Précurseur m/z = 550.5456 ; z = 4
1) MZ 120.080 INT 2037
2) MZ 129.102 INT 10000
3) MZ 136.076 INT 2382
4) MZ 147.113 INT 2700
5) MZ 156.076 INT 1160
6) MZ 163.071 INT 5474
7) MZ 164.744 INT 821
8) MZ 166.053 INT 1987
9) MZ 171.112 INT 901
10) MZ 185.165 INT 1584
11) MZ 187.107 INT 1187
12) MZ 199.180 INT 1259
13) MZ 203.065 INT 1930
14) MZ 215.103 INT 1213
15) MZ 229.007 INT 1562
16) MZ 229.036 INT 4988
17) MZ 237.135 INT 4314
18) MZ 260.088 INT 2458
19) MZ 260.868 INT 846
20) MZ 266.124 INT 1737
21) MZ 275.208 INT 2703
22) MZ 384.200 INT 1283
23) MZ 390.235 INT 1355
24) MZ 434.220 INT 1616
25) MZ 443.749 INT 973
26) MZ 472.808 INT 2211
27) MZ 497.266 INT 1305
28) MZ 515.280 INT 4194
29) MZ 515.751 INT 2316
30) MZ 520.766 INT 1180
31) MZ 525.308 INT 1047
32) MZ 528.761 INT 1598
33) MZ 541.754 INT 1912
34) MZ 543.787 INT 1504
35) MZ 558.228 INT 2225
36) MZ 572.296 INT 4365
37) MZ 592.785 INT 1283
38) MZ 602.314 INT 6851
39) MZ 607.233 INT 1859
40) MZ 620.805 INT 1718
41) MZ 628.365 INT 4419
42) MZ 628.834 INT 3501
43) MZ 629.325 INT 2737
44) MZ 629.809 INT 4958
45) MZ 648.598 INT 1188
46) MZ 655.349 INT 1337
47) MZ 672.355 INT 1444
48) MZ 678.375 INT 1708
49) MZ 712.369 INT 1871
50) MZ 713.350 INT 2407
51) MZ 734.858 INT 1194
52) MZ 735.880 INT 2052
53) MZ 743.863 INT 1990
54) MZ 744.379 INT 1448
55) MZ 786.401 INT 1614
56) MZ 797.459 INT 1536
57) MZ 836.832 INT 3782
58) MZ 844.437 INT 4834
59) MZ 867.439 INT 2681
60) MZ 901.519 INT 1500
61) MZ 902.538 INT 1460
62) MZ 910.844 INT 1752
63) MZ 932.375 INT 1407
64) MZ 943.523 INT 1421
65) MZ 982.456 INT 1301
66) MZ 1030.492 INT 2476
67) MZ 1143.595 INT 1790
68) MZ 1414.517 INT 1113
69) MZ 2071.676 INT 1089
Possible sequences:
1. KVTEGLTDVILYHQPDDKK (secure)
Modifications: none | Monoisotopic mass: 2198.1583 Da | Mass error: -2.3 ppm | Cleavages seen: 12 of 18 | Species: Homo sapiens | Measured neutral mass: 2198.153 Da
Interpreted peaks: y1 +K = 147.11, y2 +K = 275.21, y3 +D = 390.24, y5 +PD = 602.31, y7 +HQ = 867.44, y7(2+) = 434.22, y8 +Y = 1030.49, y8(2+) = 515.75, y9 +L = 1143.60, y9(2+) = 572.30, y10(2+) +I = 628.83, y11(2+) +V = 678.38, y12(2+) +D = 735.88, y13(2+) +T = 786.40, b5 = 515.28, b6 +L = 628.37, b8 +TD = 844.44, b9 +V = 943.52, y1-18 = 129.10, y3-17(2+) = 187.11, y6-18 = 712.37, y6-17 = 713.35, b5-18 = 497.27, imm Y = 136.08

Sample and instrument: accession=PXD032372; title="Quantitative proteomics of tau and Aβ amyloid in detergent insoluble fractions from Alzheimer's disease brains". Species of origin: Homo sapiens. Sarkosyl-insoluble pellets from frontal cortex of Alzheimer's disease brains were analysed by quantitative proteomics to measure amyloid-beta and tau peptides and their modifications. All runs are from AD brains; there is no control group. Conditions of this sample: material: frontal cortex; clinical group: Alzheimer's disease. The peptides come from proteins digested with Lys-N. The mass spectrometer used was Orbitrap Eclipse, with HCD as the fragmentation method.